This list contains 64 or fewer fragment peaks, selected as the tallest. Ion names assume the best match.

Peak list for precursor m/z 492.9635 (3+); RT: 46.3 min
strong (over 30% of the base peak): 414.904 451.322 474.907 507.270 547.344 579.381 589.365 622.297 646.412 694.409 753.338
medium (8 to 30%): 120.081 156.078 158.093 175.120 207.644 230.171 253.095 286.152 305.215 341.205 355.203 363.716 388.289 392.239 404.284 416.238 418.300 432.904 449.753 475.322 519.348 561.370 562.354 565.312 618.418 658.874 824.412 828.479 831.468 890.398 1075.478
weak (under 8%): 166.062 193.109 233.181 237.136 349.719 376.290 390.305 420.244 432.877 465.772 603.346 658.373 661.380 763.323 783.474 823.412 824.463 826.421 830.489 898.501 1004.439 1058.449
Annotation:
ion	m/z
y1 +K(tmtpro)	451.322
y2 +Q	579.381
y3 +D	694.409
y4 +H	831.468
y4++	416.238
y5++ +V	465.772
b1 +(tmtpro)-I	418.300
b2 +E	547.344
b3 +V	646.412
b4 +H	783.474
b4++	392.239
b5 +D	898.501
b5++	449.753
y2-H2O	561.370
y2-NH3	562.354
a1	390.305
a2	519.348
a3	618.418
intact tag	305.215
Candidate sequences: {"(tmtpro)-IEVHDQK(tmtpro)": 0.99}
Modifications: a TMTpro tag on the N-terminus and a TMTpro tag on K7
Error: +6.3 ppm
Share of listed intensity explained: 37%
Bond coverage: 6 of 6
Protein's organism: Mus musculus
Measured neutral mass: 1475.869 Da
Likely also present: (tmtpro)-VANHMDGFQR (3+), giving y1 175.120, b2 475.322, y4 507.270, b3 589.365, y5 622.297, y6 753.338, y7 890.398, y8 1004.439, y9 1075.478

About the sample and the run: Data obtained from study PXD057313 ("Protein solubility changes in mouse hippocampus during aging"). Species of origin: Mus musculus. Sample conditions: run type: fraction series; material: hippocampus; fraction: 40. Enzymatic digestion was performed using trypsin. Recorded with HCD fragmentation (instrument: Orbitrap Exploris 480).